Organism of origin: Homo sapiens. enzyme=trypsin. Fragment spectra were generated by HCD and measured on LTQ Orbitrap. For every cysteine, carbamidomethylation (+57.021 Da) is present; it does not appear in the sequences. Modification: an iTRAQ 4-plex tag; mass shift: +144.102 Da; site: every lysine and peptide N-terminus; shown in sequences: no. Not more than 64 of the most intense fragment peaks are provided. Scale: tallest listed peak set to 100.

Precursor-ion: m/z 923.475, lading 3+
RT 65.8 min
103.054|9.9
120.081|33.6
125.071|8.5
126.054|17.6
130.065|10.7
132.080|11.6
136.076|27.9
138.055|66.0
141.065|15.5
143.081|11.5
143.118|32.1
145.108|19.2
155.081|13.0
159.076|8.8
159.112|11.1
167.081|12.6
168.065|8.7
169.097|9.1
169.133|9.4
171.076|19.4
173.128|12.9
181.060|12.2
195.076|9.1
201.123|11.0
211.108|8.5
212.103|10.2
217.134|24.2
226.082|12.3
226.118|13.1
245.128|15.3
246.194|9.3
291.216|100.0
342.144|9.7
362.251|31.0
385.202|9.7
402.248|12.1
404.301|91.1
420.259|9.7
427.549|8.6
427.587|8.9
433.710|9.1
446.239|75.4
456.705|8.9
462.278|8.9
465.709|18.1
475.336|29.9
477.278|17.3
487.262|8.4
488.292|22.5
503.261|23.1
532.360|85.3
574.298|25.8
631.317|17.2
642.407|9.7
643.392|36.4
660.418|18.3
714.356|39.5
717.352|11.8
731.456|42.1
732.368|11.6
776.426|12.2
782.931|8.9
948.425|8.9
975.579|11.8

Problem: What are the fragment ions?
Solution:
mz,ion
120.081,imm F
141.065,int GT-H2O
159.076,int GT
173.128,int SL-CO
201.123,int SL
212.103,int NP
217.134,int PF-CO
245.128,int PF
291.216,y1
404.301,y2
446.239,b3
475.336,y3
488.292,y8 2+
503.261,b4
532.360,y4
574.298,b5
631.317,b6
643.392,y5-NH3
660.418,y5
714.356,b7-H2O
731.456,y6
732.368,b7
948.425,b9-H2O
975.579,y8

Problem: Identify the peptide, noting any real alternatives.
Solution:
* VSN(deam)GAGTM(ox)SVSLVADENPFAQGALK: 95%